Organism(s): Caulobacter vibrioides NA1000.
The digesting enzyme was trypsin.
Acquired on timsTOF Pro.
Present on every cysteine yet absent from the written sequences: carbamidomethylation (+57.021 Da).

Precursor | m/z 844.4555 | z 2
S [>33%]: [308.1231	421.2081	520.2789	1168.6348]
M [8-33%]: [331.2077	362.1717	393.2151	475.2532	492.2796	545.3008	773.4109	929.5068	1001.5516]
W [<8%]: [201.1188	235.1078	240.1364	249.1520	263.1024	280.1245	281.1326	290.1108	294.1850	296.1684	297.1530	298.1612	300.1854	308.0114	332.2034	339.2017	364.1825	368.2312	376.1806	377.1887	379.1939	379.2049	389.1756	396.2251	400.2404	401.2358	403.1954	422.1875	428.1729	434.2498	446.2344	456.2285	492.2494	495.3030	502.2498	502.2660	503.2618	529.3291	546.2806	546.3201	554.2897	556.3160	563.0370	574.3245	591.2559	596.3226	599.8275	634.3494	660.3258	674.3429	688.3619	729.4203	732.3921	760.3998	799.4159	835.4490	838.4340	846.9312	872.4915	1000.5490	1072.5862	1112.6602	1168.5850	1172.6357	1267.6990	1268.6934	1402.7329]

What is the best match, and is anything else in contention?
SGYLVPAAGVVEVN[+0.9840]GVR
Assignment confidence: 99%
Also possible: none

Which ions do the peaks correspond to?
280.1245 = a3; 290.1108 = b3-H2O; 297.1530 = internal PAAG; 308.1231 = b3; 331.2077 = y3; 339.2017 = internal VPAA; 393.2151 = a4; 396.2251 = internal PAAGV; 403.1954 = b4-H2O; 421.2081 = b4; 446.2344 = y4; 492.2796 = a5; 502.2660 = b5-H2O; 520.2789 = b5; 545.3008 = y5; 634.3494 = y13++; 674.3429 = y6; 688.3619 = b7; 773.4109 = y7; 835.4490 = parent-H2O++; 872.4915 = y8; 929.5068 = y9; 1000.5490 = y10; 1168.6348 = y12; 1267.6990 = y13; 1268.6934 = y13 isotope

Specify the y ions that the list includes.
y3, y4, y5, y6, y7, y8, y9, y10, y12 and y13.

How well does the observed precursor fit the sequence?
Calc. m/z 844.4543, error +1.4 ppm.

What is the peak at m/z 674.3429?
m/z 674.3429 corresponds to y6, i.e. the last 6 residues (EVNGVR), charge 1+.